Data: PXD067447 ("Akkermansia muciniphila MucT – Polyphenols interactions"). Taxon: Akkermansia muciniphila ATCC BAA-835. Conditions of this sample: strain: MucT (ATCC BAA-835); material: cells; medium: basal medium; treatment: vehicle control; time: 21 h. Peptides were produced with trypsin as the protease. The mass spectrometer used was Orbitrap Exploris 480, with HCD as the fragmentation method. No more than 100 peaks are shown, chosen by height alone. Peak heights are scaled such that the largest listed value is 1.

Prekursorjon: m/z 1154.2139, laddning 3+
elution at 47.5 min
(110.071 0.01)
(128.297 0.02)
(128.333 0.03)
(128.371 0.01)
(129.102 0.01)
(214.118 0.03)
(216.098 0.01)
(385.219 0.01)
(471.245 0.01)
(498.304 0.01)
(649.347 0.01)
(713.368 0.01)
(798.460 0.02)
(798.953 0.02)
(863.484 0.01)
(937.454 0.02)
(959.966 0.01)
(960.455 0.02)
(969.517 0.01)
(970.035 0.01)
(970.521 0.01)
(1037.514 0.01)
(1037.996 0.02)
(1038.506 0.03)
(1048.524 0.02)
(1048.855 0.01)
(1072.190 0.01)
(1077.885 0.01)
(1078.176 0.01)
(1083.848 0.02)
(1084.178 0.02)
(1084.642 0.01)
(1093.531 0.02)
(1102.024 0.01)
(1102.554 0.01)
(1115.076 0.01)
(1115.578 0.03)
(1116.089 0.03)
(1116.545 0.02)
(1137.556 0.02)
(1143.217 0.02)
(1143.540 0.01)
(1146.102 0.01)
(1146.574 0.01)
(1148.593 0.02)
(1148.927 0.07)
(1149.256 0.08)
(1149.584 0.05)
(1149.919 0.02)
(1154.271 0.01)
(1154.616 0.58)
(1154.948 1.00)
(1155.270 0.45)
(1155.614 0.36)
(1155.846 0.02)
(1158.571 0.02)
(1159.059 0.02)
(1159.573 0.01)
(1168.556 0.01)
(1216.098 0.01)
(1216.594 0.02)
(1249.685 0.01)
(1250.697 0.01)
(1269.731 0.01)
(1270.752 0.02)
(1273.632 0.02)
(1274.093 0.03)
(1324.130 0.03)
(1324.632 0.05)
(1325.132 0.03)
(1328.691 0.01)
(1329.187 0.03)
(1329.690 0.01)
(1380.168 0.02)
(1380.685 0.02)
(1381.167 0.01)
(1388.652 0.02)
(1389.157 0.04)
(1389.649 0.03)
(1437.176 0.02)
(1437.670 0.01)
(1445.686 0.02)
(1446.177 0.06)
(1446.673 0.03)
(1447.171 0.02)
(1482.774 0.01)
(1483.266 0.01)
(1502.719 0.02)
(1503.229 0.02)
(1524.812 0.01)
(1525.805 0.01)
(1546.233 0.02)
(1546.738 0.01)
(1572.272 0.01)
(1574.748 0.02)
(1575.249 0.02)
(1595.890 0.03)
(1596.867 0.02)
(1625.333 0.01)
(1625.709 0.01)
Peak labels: 937.454 y8, 1037.514 y18++, 214.118 b2, 129.102 y1-H2O, 110.071 Imm-H
Candidates, best first:
* VNTGSLNETDDIQGVSHFLEHMVFNGSTHFK	0.60
* something unlisted	0.40
Observed mass: 3459.620 Da